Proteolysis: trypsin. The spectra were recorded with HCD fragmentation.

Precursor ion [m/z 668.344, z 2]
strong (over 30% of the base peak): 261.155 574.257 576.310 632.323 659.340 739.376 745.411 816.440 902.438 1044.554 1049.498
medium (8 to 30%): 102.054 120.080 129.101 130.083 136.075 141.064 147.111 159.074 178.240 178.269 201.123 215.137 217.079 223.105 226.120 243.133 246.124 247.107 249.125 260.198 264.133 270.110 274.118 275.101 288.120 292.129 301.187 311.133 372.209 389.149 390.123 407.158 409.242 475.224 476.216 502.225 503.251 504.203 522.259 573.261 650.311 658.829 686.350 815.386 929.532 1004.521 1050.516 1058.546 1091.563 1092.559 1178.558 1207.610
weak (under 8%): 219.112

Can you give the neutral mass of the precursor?
1334.673 Da, where the mass equals 2 times (m/z − 1.00728).

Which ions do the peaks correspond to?
147.11 (y1+ +K); 261.16 (y2+ +N); 632.32 (y5+ +ELE); 745.41 (y6+ +I); 816.44 (y7+ +A); 929.53 (y8+ +L); 1044.55 (y9+ +D); 1207.61 (y10+ +Y); 292.13 (b2+ +QY); 407.16 (b3+ +D); 129.10 (y1-H2O+); 274.12 (b2-H2O+); 275.10 (b2-NH3+); 389.15 (b3-H2O+); 390.12 (b3-NH3+); 502.23 (b4-H2O+); 573.26 (b5-H2O+); 574.26 (b5-NH3+); 686.35 (b6-H2O+); 815.39 (b7-H2O+); 264.13 (a2+); 659.34 (prec-H2O++); 215.14 (internal IE-CO); 243.13 (internal IE); 102.05 (imm. E); 136.08 (imm. Y)

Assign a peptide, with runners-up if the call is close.
* QYDLAIELENK - very strong

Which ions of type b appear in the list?
b2 and b3.